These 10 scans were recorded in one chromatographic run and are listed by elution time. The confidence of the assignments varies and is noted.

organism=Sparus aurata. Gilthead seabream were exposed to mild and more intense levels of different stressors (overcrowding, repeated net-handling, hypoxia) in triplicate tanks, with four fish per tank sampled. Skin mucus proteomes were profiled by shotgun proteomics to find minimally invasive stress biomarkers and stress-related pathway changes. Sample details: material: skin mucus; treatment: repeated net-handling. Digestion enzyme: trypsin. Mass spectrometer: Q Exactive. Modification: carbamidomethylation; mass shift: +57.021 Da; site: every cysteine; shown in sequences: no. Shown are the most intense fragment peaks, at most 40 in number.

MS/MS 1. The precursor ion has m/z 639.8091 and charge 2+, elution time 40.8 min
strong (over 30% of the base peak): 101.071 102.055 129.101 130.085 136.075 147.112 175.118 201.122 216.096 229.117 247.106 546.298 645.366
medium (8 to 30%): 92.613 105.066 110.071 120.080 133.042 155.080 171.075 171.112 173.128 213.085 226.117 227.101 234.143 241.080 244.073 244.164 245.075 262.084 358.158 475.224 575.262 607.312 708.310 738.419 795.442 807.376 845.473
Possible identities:
  EVTPEAM(+15.99)QMVK, 0.65
  EVTPEAMQM(+15.99)VK, 0.25
The peaks do not settle the modification site.
Annotation (top candidate): 101.071 [immonium Q], 102.055 [a1], 129.101 [y1-18], 130.085 [y1-17], 147.112 [y1], 201.122 [a2], 229.117 [b2], 475.224 [y8(2+)]

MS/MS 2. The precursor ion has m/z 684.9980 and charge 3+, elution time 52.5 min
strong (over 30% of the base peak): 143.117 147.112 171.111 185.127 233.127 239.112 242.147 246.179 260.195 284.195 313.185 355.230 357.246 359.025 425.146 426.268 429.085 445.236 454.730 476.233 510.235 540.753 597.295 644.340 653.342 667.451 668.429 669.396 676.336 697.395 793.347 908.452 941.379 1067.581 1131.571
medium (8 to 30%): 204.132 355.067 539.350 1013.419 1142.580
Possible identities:
  DRGIVGSHEELCQNPDVK, 0.90
Calculated monoisotopic mass: 2051.9695 Da
Error: +1.3 ppm
Annotation: 147.112 [y1], 246.179 [y2], 476.233 [b9(2+)], 540.753 [b10(2+)], 597.295 [b11(2+)]
Another precursor seems to contribute: GILAADESTGTM(+15.99)GK [z=2] - 171.111 [b2], 204.132 [y2], 284.195 [b3], 355.230 [b4], 426.268 [b5], 941.379 [y9]

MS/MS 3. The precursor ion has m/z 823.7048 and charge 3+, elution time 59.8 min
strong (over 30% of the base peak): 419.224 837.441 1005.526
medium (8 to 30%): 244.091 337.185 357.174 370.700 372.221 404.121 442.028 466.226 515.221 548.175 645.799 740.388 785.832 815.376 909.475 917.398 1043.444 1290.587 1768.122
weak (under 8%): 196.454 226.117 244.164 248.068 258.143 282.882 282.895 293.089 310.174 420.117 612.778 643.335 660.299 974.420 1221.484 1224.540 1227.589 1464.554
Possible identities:
  LGLSCEEQGSCDQPAPPAAEPQK, 0.90
Calculated monoisotopic mass: 2468.0948 Da
Error: -0.9 ppm
Annotation: 226.117 [internal-QP], 244.091 [internal-DQ], 248.068 [internal-SC], 258.143 [y2-17], 337.185 [internal-APPA], 370.700 [y7(2+)], 372.221 [y3], 404.121 [internal-CDQ], 419.224 [y8(2+)], 420.117 [internal-GSCD], 466.226 [internal-PPAAE], 643.335 [y6], 660.299 [b6], 740.388 [y7], 837.441 [y8], 917.398 [b8], 974.420 [b9], 1005.526 [y10], 1043.444 [b10-18], 1221.484 [b11], 1464.554 [b13]

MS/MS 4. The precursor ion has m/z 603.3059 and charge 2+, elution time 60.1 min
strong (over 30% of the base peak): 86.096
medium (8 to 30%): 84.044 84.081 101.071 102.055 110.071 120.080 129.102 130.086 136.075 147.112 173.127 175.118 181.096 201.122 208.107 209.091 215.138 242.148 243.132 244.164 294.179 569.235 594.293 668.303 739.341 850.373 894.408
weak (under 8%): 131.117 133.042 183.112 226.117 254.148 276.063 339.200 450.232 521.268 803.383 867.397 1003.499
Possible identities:
  QPIQAVCDFK, 0.90
Calculated monoisotopic mass: 1204.5910 Da
Error: +5.1 ppm
Annotation: 84.044 [immonium Q-17], 84.081 [immonium K-17], 86.096 [immonium L/I], 101.071 [a1], 120.080 [immonium F], 129.102 [y1-18], 130.086 [y1-17], 133.042 [immonium C(cam)], 147.112 [y1], 208.107 [b2-18], 209.091 [b2-17], 226.117 [b2], 242.148 [internal-IQ], 276.063 [internal-CD], 294.179 [y2], 339.200 [b3], 450.232 [b4-17], 521.268 [b5-17], 569.235 [y4], 594.293 [parent-18(2+)], 668.303 [y5], 739.341 [y6], 850.373 [y7-17], 867.397 [y7], 894.408 [b8-18]

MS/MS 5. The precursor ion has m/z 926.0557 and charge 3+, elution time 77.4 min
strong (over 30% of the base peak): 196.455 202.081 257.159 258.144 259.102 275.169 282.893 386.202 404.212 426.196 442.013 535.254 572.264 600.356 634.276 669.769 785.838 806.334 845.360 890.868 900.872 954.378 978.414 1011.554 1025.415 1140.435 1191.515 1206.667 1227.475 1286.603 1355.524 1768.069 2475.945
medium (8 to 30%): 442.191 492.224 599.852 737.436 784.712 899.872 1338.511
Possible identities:
  NSGVEFNTEPSTGTQSDACCVMEQK, 0.99
Calculated monoisotopic mass: 2775.1422 Da
Error: +1.1 ppm
Annotation: 202.081 [b2], 257.159 [y2-18], 258.144 [y2-17], 259.102 [b3], 275.169 [y2], 386.202 [y3-18], 404.212 [y3], 442.191 [internal-NTEP], 535.254 [y4], 572.264 [internal-PSTGTQ], 634.276 [b6], 890.868 [y16-18(2+)], 899.872 [y16(2+)], 954.378 [y7], 978.414 [b9], 1025.415 [y8], 1140.435 [y9], 1227.475 [y10], 1338.511 [y11-17], 1355.524 [y11]

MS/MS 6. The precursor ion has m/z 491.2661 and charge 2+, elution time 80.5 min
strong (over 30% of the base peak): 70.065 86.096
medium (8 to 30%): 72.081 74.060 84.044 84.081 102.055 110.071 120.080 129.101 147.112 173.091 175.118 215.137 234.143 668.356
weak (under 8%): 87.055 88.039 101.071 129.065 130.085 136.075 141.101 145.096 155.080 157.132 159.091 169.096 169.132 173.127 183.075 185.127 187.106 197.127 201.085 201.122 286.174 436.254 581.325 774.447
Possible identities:
  EALSSFLSK, 0.99
Calculated monoisotopic mass: 980.5179 Da
Error: -0.2 ppm
Annotation: 84.044 [immonium E-18], 84.081 [immonium K-17], 86.096 [immonium L/I], 102.055 [a1], 120.080 [immonium F], 129.101 [y1-18], 130.085 [y1-17], 147.112 [y1], 157.132 [internal-AL-28], 173.091 [a2], 173.127 [internal-LS-28], 183.075 [b2-18], 185.127 [internal-AL], 201.085 [b2], 201.122 [internal-LS], 234.143 [y2], 286.174 [a3], 581.325 [y5], 668.356 [y6]

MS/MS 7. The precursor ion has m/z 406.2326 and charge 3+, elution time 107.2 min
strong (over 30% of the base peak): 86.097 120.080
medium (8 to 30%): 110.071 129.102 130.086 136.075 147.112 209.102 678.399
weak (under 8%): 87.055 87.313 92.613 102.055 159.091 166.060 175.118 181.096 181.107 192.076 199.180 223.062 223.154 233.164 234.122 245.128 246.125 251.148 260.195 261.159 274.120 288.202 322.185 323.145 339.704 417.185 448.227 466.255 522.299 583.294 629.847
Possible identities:
  IAHNFNIFLK, 0.90
Calculated monoisotopic mass: 1215.6764 Da
Error: -0.4 ppm
Annotation: 86.097 [immonium L/I], 87.055 [immonium N], 110.071 [immonium H], 120.080 [immonium F], 129.102 [y1-18], 130.086 [y1-17], 147.112 [y1], 181.107 [internal-AH-28], 209.102 [internal-AH], 233.164 [internal-IF-28], 260.195 [y2], 261.159 [internal-IF], 322.185 [b3], 323.145 [internal-AHN], 583.294 [b5]

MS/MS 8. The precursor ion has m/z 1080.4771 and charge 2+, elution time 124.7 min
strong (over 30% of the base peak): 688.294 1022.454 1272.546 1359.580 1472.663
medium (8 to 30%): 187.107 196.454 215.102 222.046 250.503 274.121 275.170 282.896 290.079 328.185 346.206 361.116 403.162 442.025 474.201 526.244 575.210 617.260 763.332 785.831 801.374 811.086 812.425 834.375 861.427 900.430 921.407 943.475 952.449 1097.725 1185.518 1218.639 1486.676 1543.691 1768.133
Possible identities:
  DVLCEAISSYTSACQEAGAK, 0.90
Calculated monoisotopic mass: 2158.9511 Da
Error: -5.3 ppm
Annotation: 187.107 [a2], 215.102 [b2], 274.121 [internal-LC], 275.170 [y3], 290.079 [internal-CE], 328.185 [b3], 346.206 [y4], 361.116 [internal-CEA], 403.162 [internal-LCE], 474.201 [internal-LCEA], 617.260 [b5], 688.294 [b6], 763.332 [y7], 801.374 [b7], 834.375 [y8], 921.407 [y9], 1022.454 [y10], 1185.518 [y11], 1272.546 [y12], 1359.580 [y13], 1472.663 [y14], 1543.691 [y15]

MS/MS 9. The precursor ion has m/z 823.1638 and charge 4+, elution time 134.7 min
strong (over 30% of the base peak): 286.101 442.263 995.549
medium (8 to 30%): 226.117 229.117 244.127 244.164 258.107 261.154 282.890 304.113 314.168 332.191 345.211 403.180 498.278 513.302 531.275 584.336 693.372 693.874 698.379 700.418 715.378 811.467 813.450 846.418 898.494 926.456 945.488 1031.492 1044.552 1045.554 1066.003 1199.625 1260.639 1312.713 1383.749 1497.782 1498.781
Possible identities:
  SSEVEQLSQSEDHLHLLQSFPSLNAAPPTK, 0.90
Calculated monoisotopic mass: 3288.6262 Da
Error: -0.0 ppm
Annotation: 229.117 [internal-EV], 258.107 [internal-EQ], 286.101 [b3-18], 304.113 [b3], 345.211 [y3], 403.180 [b4], 442.263 [y4], 498.278 [y10(2+)], 513.302 [y5], 584.336 [y6], 698.379 [y7], 811.467 [y8], 898.494 [y9], 995.549 [y10], 1066.003 [b19-17(2+)]

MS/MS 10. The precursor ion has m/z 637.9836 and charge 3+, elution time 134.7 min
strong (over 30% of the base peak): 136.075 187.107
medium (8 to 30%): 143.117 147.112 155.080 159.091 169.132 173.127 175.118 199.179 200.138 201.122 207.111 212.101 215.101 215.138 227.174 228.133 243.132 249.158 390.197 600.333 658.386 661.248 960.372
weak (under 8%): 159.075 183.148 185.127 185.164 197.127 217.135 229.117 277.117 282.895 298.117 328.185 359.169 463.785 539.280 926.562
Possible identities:
  LMSDFSAALNNFQAVQR, 0.60
Annotation: 175.118 [y1], 217.135 [a2]